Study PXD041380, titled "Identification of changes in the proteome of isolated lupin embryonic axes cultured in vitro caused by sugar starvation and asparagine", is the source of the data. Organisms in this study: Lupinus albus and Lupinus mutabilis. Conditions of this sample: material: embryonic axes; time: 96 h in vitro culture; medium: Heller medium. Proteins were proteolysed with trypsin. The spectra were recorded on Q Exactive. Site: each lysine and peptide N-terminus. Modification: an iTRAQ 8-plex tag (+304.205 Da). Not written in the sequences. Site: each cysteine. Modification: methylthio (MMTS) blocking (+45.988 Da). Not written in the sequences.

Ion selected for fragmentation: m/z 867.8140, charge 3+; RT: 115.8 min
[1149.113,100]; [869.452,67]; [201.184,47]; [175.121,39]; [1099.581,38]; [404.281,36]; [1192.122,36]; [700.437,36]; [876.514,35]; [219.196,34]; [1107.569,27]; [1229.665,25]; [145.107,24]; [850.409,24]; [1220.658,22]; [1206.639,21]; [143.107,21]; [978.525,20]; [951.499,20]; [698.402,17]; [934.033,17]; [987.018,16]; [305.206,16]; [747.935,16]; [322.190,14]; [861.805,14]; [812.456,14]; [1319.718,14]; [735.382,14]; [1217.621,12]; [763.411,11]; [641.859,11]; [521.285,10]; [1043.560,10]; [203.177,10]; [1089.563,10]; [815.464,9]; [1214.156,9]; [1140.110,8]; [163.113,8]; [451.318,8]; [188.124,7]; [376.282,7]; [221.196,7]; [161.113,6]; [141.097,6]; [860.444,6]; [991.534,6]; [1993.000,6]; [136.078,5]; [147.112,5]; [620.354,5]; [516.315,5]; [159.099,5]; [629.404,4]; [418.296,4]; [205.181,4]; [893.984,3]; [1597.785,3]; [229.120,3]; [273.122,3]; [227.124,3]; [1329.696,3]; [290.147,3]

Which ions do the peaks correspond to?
{"175.12": "y1", "290.15": "y2", "516.32": "y4", "629.40": "y5", "700.44": "y6", "815.46": "y7", "978.53": "y8", "1107.57": "y9", "1206.64": "y10", "1319.72": "y11", "876.51": "y12^2", "934.03": "y13^2", "991.53": "y14^2", "1099.58": "y16^2", "404.28": "b1", "620.35": "b3", "735.38": "b4", "850.41": "b5", "641.86": "b6^2", "698.40": "b7^2", "747.94": "b8^2", "812.46": "b9^2", "893.98": "b10^2", "951.50": "b11^2", "987.02": "b12^2", "1043.56": "b13^2", "1214.16": "b16^2", "273.12": "y2-17", "1089.56": "y9-18", "376.28": "a1", "861.81": "prec-18^3", "229.12": "internal VE", "136.08": "imm. Y"}

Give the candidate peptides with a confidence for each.
VSEDDKLVEYDALLLDR (99%)

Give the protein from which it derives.
phosphoenolpyruvate carboxylase (Lalb_Chr01g0006821, A0A6A4R1C9, Lupinus albus), residues 24 to 40 (shared; other genes: 8).

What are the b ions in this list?
b1, b3, b4, b5, b6, b7, b8, b9, b10, b11, b12, b13 and b16.

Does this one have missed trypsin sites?
Uncut after K6; total 1.